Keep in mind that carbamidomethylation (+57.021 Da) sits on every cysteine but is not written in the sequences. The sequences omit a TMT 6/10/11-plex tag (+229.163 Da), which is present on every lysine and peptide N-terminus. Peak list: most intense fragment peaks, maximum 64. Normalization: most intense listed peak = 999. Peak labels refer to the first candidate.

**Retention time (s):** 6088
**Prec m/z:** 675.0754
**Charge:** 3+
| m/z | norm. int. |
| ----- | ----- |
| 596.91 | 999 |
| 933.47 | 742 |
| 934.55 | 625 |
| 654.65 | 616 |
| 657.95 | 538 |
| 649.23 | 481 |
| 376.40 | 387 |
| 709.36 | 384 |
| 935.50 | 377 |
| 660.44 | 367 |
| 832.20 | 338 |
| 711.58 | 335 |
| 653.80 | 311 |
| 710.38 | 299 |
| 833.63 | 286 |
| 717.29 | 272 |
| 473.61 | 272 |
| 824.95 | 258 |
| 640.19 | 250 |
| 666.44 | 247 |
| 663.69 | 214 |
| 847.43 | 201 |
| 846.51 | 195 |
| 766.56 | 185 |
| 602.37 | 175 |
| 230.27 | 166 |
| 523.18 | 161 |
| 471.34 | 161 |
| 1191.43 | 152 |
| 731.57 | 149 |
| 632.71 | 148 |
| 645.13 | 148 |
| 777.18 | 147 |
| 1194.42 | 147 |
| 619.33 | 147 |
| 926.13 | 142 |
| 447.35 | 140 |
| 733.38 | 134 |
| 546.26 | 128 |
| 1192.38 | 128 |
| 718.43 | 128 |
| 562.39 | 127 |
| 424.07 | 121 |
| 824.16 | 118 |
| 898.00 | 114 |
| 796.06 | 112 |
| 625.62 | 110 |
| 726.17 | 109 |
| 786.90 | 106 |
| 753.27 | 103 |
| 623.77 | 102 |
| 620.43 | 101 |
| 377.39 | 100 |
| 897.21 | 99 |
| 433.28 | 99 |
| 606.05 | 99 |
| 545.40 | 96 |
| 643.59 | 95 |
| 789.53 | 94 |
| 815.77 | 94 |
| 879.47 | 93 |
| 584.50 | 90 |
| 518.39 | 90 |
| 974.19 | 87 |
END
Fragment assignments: [(376.40, "y1 +K"), (733.38, "y2 +K"), (846.51, "y3 +L"), (424.07, "y3++"), (596.91, "y6++ +FVV"), (653.80, "y7++ +D"), (711.58, "y8++ +N(deam)"), (847.43, "y11++ +AAE"), (602.37, "b4"), (717.29, "b5 +N(deam)"), (832.20, "b6 +D"), (824.95, "b11++"), (377.39, "y1 13C"), (718.43, "b5 13C")]
Peptide call: TAAEN(deam)DFVVLKK (confident, 99%)
Modified residues: deamidation on N5
Elemental formula: C84[13C]12H158N17[15N]3O26
Mass error: +3.7 ppm
Matched intensity: 28%
Bond coverage: 7 of 11
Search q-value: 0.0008
Measured neutral mass: 2022.204 Da
Residues the ladder does not order: A2-E4, F7-V9

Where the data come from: The sample derives from Homo sapiens. Experimental condition: run type: fraction series; material: hiPSC-derived pancreatic endocrine cells and adult pancreatic islets (mixed in TMT pool); extract: basic pH reversed-phase peptide fraction. For digestion, trypsin was used. Which instrument and fragmentation? Orbitrap Fusion and CID. MS2 resolution: low (0.5 m/z tolerance).